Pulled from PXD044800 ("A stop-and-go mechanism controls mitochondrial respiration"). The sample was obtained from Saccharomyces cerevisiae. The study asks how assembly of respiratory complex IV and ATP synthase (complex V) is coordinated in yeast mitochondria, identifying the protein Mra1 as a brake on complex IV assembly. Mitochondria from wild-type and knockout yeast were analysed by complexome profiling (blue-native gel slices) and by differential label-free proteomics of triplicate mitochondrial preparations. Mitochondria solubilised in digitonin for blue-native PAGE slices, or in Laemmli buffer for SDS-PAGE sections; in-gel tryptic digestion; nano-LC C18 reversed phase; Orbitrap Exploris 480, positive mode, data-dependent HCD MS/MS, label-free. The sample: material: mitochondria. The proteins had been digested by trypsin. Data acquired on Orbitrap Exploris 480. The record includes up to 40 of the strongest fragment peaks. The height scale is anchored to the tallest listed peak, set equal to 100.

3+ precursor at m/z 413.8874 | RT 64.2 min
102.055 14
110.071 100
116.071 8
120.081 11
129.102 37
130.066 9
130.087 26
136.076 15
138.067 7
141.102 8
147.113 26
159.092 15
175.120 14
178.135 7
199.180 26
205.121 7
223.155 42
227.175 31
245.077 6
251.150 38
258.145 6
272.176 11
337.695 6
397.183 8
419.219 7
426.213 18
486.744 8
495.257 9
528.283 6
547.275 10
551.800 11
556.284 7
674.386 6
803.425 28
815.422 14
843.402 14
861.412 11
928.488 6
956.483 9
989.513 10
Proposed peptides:
- HLWEERIEK (prob. 0.99)
Mods: none; Formula: C56H86N16O16; Theoretical neutral mass: 1238.6408 Da; Mass error: -0.3 ppm; Matched intensity: 65%; Protein's organism: Saccharomyces cerevisiae; Neutral mass: 1238.640 Da
Peak annotations:
102.055 14 imm. E
110.071 100 imm. H
116.071 8 ?
120.081 11 ?
129.102 37 y1-H2O
130.066 9 y2-NH3++
130.087 26 y1-NH3
136.076 15 ?
138.067 7 ?
141.102 8 ?
147.113 26 y1
159.092 15 imm. W
175.120 14 ?
178.135 7 ?
199.180 26 ?
205.121 7 ?
223.155 42 a2
227.175 31 ?
245.077 6 ?
251.150 38 b2
258.145 6 y2-H2O
272.176 11 ?
337.695 6 y5++
397.183 8 ?
419.219 7 b3-H2O
426.213 18 b6++
486.744 8 y7-NH3++
495.257 9 y7++
528.283 6 ?
547.275 10 b8++
551.800 11 y8++
556.284 7 ?
674.386 6 y5
803.425 28 y6
815.422 14 ?
843.402 14 ?
861.412 11 ?
928.488 6 ?
956.483 9 ?
989.513 10 y7